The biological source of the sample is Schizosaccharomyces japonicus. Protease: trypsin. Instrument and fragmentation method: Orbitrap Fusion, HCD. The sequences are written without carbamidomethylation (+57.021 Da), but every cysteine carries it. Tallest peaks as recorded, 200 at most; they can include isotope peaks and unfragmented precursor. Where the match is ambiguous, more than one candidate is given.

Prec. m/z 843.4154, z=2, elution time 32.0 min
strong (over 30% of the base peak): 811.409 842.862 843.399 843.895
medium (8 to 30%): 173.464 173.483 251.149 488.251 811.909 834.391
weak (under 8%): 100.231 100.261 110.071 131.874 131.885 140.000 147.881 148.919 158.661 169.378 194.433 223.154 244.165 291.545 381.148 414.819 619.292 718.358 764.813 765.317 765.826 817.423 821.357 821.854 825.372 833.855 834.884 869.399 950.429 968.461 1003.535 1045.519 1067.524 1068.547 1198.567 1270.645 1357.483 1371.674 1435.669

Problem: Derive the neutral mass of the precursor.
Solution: First m/z − 1.00728, then × 2: 1684.816 Da.

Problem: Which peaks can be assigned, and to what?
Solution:
mz,ion
244.165,y(2) +PK
488.251,y(4) +PM[Oxidation]
619.292,y(5) +M
718.358,y(6) +V
817.423,y(7) +V
1003.535,y(9) +SV
1435.669,y(13)
251.149,b(2) +HL
869.399,b(8)
968.461,b(9) +V
1067.524,b(10) +V
1198.567,b(11) +M
1371.674,y(13)-CH4SO
223.154,a(2)
811.409,precursor-CH4SO++
834.391,precursor-H2O++
110.071,immonium H
811.909,precursor-CH4SO++ 13C

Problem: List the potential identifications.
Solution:
#1 HLSSEESVVVMPM[Oxidation]PK (0.99)

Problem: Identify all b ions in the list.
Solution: b2, b8, b9, b10 and b11.

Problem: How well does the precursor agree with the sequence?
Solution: Calculated m/z: 843.4155; error: -0.1 ppm.